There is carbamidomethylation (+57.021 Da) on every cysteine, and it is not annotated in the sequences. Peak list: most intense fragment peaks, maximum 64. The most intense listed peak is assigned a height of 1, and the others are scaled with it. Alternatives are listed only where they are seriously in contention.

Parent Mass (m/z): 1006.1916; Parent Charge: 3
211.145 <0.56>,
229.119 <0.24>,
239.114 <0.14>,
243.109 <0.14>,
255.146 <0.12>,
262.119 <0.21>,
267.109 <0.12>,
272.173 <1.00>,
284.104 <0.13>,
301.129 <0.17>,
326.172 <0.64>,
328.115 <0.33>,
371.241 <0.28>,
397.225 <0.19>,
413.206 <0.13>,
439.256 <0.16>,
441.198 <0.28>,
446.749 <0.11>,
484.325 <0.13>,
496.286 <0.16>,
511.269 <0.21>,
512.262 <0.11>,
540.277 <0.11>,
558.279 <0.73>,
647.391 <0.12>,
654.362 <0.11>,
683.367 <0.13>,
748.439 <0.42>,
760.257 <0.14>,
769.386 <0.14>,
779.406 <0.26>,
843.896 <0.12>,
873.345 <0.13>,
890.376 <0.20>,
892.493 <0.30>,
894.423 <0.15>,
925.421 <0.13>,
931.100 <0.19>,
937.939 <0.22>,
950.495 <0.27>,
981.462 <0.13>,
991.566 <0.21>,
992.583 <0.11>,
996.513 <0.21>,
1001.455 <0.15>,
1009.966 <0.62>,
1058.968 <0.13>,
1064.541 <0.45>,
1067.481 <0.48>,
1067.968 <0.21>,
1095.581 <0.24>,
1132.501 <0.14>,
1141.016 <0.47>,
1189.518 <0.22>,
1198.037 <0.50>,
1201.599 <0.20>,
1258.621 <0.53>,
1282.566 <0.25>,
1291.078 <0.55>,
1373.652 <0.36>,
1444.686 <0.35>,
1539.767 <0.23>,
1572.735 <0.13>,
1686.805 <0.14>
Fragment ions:
654.362 y6
769.386 y7
996.513 y9
1095.581 y10
1539.767 y14
267.109 b2
779.406 b7
892.493 b8
446.749 b8^2
991.566 b9
496.286 b9^2
239.114 a2
Match: HENLTLALVSSQAIGCNIVNIDAHDLAK, 90%
Formula: C129H214N38O43S; Bond coverage: 9 of 27; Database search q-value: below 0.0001; From protein: Homeostasis protein (IHoP, A0A1Q0AL85); Species: Bombyx mori; Measured neutral mass: 3015.553 Da
Probable co-eluting peptide: DLPIWNFDGSSTNQADGHNSDTYLVPR/3 at m/z 1007.14, with b2 229.119, y2 272.173, b3 326.172, y3 371.241, b4 439.256, y4 484.325, y5 647.391, y6 748.439, y8 950.495, y9 1064.541, y10 1201.599, y11 1258.621, y12 1373.652, y13 1444.686, y14 1572.735

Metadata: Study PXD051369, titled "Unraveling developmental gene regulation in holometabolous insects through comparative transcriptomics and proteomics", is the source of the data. The specimen is from Bombyx mori. Conditions of this sample: material: whole animal; time: pupa, day 3 post-pupation; stage: pupa. Proteins were subjected to digestion with trypsin. The peptide ions were fragmented by HCD; the mass spectrometer was Orbitrap Exploris 480.